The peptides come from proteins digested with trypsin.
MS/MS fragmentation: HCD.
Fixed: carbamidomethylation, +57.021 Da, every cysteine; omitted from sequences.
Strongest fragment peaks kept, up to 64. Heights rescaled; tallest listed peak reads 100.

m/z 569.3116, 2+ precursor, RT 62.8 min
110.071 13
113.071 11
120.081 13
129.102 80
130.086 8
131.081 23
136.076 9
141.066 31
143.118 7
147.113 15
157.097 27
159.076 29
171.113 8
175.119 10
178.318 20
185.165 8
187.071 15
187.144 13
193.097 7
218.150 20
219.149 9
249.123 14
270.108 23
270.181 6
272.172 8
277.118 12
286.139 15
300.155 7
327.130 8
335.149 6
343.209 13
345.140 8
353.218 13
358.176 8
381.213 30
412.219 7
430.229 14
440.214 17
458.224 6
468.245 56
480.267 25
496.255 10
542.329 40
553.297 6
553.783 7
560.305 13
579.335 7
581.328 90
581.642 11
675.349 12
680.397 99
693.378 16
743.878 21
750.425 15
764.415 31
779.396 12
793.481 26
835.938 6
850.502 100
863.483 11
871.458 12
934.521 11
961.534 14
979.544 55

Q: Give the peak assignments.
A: [(147.11, "y1"), (218.15, "y2"), (381.21, "y3"), (468.25, "y4"), (581.33, "y5"), (680.40, "y6"), (793.48, "y7"), (850.50, "y8"), (979.54, "y9"), (159.08, "b2"), (345.14, "b4"), (458.22, "b5"), (129.10, "y1-H2O"), (130.09, "y1-NH3"), (961.53, "y9-H2O"), (141.07, "b2-H2O"), (270.11, "b3-H2O"), (327.13, "b4-H2O"), (440.21, "b5-H2O"), (131.08, "a2"), (430.23, "a5"), (560.31, "p-H2O 2+"), (143.12, "int GL-CO"), (171.11, "int GL"), (187.07, "int EG"), (270.18, "int GLV"), (300.16, "int EGL"), (136.08, "immonium Y")]

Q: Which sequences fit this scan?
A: GTEGLVLSYAK
Probability: 99%
Apparently also in the isolation window: GVEFVALAHGDDKAVANVHAPR (4+, m/z 569.05): b2 157.10, y1 175.12, y2 272.17, b3 286.14, y3 343.21, y4 480.27, y5 579.34, y6 693.38, y7 764.42, y8 863.48, y9 934.52